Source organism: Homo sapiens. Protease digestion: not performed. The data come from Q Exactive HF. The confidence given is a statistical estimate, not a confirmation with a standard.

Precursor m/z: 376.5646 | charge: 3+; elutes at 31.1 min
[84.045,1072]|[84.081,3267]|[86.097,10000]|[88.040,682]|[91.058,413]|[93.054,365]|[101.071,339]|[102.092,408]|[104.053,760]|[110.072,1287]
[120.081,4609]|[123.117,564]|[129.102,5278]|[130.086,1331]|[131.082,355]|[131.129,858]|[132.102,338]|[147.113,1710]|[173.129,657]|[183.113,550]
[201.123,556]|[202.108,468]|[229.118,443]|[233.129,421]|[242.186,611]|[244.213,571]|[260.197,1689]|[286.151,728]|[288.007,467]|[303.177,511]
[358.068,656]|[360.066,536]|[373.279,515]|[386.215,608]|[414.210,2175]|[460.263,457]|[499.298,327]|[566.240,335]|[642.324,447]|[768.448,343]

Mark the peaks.
132.102 y1+, 260.197 y2+, 373.279 y3+, 286.151 b2+, 414.210 b3+, 642.324 b5+, 242.186 y2-H2O+, 386.215 a3+, 84.045 E-H2O immonium, 84.081 K-NH3 immonium, 86.097 L/I immonium, 88.040 D immonium, 101.071 Q immonium

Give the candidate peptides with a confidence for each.
REQLDIIKI, secure, 98%

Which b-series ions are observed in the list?
b2, b3 and b5.